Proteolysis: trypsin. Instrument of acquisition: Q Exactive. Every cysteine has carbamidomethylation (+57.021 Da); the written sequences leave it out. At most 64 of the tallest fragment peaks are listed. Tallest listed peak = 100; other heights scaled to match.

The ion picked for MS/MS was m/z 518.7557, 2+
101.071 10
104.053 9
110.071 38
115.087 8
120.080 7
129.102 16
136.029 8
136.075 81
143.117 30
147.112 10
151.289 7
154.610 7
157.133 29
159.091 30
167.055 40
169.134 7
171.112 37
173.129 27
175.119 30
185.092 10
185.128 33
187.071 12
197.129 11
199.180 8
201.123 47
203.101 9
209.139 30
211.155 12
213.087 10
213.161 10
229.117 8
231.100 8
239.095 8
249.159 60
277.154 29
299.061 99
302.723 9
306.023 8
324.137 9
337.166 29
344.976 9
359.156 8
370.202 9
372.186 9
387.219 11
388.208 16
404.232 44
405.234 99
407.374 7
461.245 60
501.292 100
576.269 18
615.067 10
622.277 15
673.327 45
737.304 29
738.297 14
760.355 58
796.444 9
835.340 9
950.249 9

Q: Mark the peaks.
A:
136.075  immonium Y
175.119  y1
249.159  a2
277.154  b2
337.166  y7^2
404.232  y4
461.245  b4
576.269  b5
673.327  y7
760.355  y8

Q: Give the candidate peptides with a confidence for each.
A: LYSPDGATGR 99%

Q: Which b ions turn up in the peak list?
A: b2, b4 and b5.

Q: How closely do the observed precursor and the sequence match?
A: Calculated m/z: 518.7565; error: -1.6 ppm.

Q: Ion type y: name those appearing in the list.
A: y1, y4, y7 and y8.